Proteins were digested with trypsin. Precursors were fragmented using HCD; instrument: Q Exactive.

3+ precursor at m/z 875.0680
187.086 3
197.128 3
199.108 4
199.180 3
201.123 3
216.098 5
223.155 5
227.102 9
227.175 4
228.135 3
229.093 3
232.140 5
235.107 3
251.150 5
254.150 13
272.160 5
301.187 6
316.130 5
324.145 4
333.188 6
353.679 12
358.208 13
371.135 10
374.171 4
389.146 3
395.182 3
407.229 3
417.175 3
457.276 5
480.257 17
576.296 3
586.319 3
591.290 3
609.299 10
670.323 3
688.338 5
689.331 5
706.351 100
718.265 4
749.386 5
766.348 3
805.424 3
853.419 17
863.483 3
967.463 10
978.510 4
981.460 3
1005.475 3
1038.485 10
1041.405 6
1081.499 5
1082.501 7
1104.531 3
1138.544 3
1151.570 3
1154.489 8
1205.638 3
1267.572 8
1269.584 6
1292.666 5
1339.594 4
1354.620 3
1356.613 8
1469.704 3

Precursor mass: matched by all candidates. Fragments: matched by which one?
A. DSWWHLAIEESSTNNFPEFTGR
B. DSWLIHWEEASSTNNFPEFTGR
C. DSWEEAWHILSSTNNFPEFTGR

Choice C, DSWEEAWHILSSTNNFPEFTGR. Matched b and y ion counts: 15 for A, 14 for B and 17 for C.

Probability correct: 0.99
Peak assignments: {"y2": 232.140, "y3": 333.188, "y4": 480.257, "y5": 609.299, "y6": 706.351, "y6++": 353.679, "y7": 853.419, "y8": 967.463, "y9": 1081.499, "y11": 1269.584, "y12": 1356.613, "y13": 1469.704, "b3": 389.146, "b6": 718.265, "b8": 1041.405, "b9": 1154.489, "b10": 1267.572, "y5-H2O": 591.290, "y6-H2O": 688.338, "y6-NH3": 689.331, "y12-NH3": 1339.594, "b3-H2O": 371.135, "internal PE-CO": 199.108, "internal IL-CO": 199.180, "internal LS": 201.123, "internal TN": 216.098, "internal HI-CO": 223.155, "internal PE": 227.102, "internal IL": 227.175, "internal NN": 229.093, "internal HI": 251.150, "internal WE": 316.130, "internal WH": 324.145, "internal FPE": 374.171, "internal AWH": 395.182, "internal STNN": 417.175, "y9 13C": 1082.501}
Looks chimeric with: QLMTDVPYGVLLSGGLDSSITSAVAK [z=3] - y9 863.483, y10 978.510, b9 1005.475, b10 1104.531, y13 1205.638, y14 1292.666